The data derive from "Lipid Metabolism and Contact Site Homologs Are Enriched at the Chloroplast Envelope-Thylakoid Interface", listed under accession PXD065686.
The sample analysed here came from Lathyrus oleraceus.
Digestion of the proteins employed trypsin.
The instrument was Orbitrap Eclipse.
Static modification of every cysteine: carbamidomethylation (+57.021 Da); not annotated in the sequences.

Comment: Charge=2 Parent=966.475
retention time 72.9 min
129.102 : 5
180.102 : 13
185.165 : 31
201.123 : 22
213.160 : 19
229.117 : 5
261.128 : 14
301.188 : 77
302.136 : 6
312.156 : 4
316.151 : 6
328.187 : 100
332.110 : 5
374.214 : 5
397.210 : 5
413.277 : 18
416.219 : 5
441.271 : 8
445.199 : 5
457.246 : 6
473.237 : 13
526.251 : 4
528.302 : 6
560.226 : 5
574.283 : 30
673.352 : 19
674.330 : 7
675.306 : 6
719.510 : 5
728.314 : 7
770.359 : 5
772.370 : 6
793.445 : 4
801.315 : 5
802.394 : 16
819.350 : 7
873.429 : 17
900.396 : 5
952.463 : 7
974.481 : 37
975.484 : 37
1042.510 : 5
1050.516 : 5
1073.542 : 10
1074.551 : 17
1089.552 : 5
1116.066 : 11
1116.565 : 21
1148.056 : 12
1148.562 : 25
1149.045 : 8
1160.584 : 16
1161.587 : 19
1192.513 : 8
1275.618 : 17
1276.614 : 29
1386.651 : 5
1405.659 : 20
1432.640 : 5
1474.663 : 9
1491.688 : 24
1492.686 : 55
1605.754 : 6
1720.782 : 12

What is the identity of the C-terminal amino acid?
K = lysine.

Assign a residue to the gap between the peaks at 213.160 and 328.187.
Here the gap is 115.027, a match for aspartate (D) with its residue mass of 115.027.

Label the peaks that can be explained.
y(1)-H2O at 129.102 | a(2) at 185.165 | internal IS at 201.123 | b(2) at 213.160 | internal DI at 229.117 | y(3) at 301.188 | internal DSV at 302.136 | internal DIS at 316.151 | b(3) at 328.187 | internal SED at 332.110 | a(4) at 413.277 | y(4) at 416.219 | b(4) at 441.271 | y(5) at 473.237 | b(5) at 528.302 | y(6) at 574.283 | y(7) at 673.352 | b(7) at 772.370 | y(8) at 802.394 | y(9) at 873.429 | y(10) at 974.481 | y(10)+i at 975.484 | y(11) at 1073.542 | y(12) at 1160.584 | y(12)+i at 1161.587 | y(13) at 1275.618 | y(14)-H2O at 1386.651 | y(15)-NH3 at 1474.663 | y(15) at 1491.688

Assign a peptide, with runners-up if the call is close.
IVDISEDSVTAEVTGDPGK (almost certain, 99%)

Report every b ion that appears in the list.
b2, b3, b4, b5 and b7.

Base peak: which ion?
m/z 328.187: b(3), the first 3 residues (IVD), charge 1+.